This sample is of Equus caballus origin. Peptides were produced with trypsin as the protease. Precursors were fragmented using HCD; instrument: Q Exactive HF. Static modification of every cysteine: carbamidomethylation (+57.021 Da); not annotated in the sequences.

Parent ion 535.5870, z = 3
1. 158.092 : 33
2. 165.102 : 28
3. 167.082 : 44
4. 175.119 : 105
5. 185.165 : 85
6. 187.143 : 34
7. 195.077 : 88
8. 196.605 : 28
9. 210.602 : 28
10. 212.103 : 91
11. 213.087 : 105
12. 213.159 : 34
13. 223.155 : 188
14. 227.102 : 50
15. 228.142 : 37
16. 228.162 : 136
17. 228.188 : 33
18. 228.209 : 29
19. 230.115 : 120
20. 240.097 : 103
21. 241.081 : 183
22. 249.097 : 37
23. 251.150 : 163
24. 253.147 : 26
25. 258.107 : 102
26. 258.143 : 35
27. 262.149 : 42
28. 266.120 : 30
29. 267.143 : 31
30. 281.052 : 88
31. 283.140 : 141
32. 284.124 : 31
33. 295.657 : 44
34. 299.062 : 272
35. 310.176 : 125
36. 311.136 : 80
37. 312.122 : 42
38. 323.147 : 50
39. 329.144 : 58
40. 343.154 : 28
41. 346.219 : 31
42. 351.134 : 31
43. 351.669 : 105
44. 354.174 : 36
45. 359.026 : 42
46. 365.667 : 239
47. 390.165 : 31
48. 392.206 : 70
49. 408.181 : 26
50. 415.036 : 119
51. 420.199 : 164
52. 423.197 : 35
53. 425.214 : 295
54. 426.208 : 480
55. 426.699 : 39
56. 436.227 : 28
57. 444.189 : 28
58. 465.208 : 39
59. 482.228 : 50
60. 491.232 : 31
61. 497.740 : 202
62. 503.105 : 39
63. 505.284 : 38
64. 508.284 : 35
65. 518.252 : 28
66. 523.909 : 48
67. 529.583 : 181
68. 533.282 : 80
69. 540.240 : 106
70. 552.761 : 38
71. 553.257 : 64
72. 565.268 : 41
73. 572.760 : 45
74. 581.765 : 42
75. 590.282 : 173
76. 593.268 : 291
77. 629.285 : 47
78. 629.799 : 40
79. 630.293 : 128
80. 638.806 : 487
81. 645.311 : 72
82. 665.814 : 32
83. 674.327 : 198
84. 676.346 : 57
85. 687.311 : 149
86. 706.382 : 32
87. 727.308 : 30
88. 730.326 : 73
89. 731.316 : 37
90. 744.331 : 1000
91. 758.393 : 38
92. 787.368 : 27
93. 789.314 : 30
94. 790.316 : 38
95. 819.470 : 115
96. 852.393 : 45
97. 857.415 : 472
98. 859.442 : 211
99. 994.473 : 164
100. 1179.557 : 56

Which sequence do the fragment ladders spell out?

The precursor is at m/z 535.5870, its charge is 3+, and its neutral mass is 1603.739 Da.

Reading the y ions from the C-terminus, with water plus a proton (19.018) as the start:
y1 175.119: +156.101 = R
y2 262.149: +87.030 = S
y3 425.214: +163.065 = Y
y4 540.240: +115.026 = D
y5 687.311: +147.071 = F
y6 744.331: +57.020 = G
y7 857.415: +113.084 = L/I
y8 994.473: +137.058 = H
y10 1179.557: +185.084 = a gap that fits A + N, or G + Q (order open)
Step from the final y ion to the whole peptide (MH+): 425.19 = unidentified residues

We read the b series from the N-terminus, starting from a proton (1.007):
b2 258.107: +257.100 = a gap that fits A + W, or C(+57.02) + P, or E + Q (order open)
b3 329.144: +71.037 = A

b 329.144 plus y 1179.557 differs from the neutral mass plus two protons by 97.05 = P

These steps get as far as <257.100>AP<185.084>HLGFDYSR, leaving the gaps open. Any L could be I.

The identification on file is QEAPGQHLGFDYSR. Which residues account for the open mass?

- QE: calculated 257.101, observed 257.100
- GQ: calculated 185.080, observed 185.084
Calculated mass 1603.738 Da; observed 1603.739 Da.

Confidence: 99%
Assigned peaks: y1 = 175.12, y2 = 262.15, y3 = 425.21, y4 = 540.24, y5 = 687.31, y6 = 744.33, y7 = 857.42, y8 = 994.47, y8^2 = 497.74, y10 = 1179.56, y10^2 = 590.28, y11^2 = 638.81, y11^3 = 426.21, y12^2 = 674.33, b2 = 258.11, b3 = 329.14, y1-NH3 = 158.09, y6-NH3 = 727.31, y9-H2O^2 = 552.76, y9-NH3^2 = 553.26, y11-H2O^2 = 629.80, y11-NH3^2 = 630.29, y12-NH3^2 = 665.81, b2-H2O = 240.10, b2-NH3 = 241.08, b3-H2O = 311.14, b3-NH3 = 312.12, b5-H2O = 465.21, b6-H2O = 593.27, b7-H2O = 730.33, b7-NH3 = 731.32, b7-H2O^2 = 365.67, b11-H2O^2 = 581.77, a2 = 230.12, precursor-H2O^3 = 529.58, HL-CO internal = 223.16, HL internal = 251.15, PGQ internal = 283.14, GQH internal = 323.15, APGQ internal = 354.17, PGQH internal = 420.20, GQHL internal = 436.23, PGQHL internal = 533.28